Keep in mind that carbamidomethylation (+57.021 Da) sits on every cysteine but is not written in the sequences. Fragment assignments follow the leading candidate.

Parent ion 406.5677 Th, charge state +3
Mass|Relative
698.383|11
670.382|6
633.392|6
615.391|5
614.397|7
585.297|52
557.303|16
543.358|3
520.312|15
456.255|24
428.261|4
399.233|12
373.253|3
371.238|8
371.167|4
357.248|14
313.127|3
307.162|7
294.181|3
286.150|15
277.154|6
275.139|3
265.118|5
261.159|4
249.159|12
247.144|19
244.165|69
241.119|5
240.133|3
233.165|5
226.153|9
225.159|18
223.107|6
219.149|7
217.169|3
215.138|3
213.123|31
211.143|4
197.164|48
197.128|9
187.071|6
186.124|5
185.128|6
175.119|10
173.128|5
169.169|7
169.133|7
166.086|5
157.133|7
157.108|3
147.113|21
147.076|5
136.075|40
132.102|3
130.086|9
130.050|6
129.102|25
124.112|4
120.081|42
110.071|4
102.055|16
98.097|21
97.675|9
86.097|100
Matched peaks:
* 147.113 = y1
* 244.165 = y2
* 357.248 = y3
* 520.312 = y4
* 633.392 = y5
* 286.150 = b2
* 399.233 = b3
* 456.255 = b4
* 585.297 = b5
* 698.383 = b6
* 129.102 = y1-H2O
* 130.086 = y1-NH3
* 226.153 = y2-H2O
* 371.238 = a3
* 428.261 = a4
* 557.303 = a5
* 670.382 = a6
* 187.071 = int GE
* 211.143 = int LP
* 249.159 = int LY-CO
* 277.154 = int LY
* 86.097 = Imm-L/I
* 102.055 = Imm-E
* 136.075 = Imm-Y
Possible peptides:
1) REIGELYLPK 0.99
Modified residues: none
Molecular formula: C56H92N14O16
Precursor mass error: -0.2 ppm
Bond coverage: 8 of 9
Source protein: Alpha-1-antichymotrypsin (SERPINA3, P01011)
Residues whose order the peaks leave open: R1-E2

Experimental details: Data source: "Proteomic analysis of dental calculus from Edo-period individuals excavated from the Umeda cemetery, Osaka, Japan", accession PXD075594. Sample: Homo sapiens. The peptides come from proteins digested with trypsin. Acquired on Q Exactive Plus with HCD.